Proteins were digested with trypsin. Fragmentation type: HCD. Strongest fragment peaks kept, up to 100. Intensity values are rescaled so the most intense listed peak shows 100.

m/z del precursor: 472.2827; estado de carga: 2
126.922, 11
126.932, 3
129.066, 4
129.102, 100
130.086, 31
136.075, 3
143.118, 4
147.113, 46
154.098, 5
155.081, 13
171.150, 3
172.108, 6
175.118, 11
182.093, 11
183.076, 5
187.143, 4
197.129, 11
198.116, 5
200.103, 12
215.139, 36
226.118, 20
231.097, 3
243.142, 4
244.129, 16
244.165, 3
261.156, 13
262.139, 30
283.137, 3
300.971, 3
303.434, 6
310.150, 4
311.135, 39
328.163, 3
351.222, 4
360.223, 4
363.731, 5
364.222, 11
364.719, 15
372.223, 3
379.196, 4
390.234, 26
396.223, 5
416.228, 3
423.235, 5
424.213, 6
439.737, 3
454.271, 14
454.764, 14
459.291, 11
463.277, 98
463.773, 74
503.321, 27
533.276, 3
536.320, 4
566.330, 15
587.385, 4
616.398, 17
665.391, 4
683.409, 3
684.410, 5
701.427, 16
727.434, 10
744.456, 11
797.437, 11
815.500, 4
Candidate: QAQIIKDK
Confidence in the match: near certain
Elemental formula: C41H74N12O13
Theoretical neutral mass: 942.5498 Da
Precursor error: +1.1 ppm
Backbone bonds with an ion: 7 of 7
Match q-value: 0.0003
Neutral mass: 942.551 Da
Residues whose order the peaks leave open: none
Matched peaks: y1 +K (147.113) | y2 +D (262.139) | y3 +K (390.234) | y4 +I (503.321) | y5 +I (616.398) | y6 +Q (744.456) | y7 +A (815.500) | b2 +QA (200.103) | b3 +Q (328.163) | b7 (797.437) | y1-H2O (129.102) | y1-NH3 (130.086) | y2-H2O (244.129) | y3-H2O (372.223) | y6-NH3 (727.434) | y6-H2O++ (363.731) | y6-NH3++ (364.222) | b2-H2O (182.093) | b2-NH3 (183.076) | b3-H2O (310.150) | b3-NH3 (311.135) | b4-H2O (423.235) | b4-NH3 (424.213) | b5-H2O (536.320) | b6-NH3 (665.391) | a2 (172.108) | precursor-H2O++ (463.277) | precursor-NH3++ (463.773)